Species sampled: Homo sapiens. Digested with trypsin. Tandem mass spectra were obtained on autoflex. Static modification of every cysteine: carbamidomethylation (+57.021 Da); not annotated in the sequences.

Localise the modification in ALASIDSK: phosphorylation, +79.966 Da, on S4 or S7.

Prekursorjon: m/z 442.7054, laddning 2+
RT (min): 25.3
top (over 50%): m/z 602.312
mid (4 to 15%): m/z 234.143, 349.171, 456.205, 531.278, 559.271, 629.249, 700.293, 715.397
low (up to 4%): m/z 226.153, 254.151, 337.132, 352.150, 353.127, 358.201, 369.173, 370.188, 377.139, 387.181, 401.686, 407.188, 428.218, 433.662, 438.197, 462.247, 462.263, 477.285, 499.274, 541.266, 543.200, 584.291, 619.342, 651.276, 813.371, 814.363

It is S4, and not S7, that fits y2 at 234.143, y3 at 349.171 and y4 at 462.263. S4 is the site: ALAS(ph)IDSK.

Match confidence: 99%
Identified fragments:
234.14 y2 +SK
349.17 y3 +D
462.26 y4 +I
629.25 y5 +S(ph)
700.29 y6 +A
813.37 y7 +L
407.19 y7++
651.28 b6
531.28 y5-H3PO4
602.31 y6-H3PO4
715.40 y7-H3PO4
358.20 y7-H3PO4++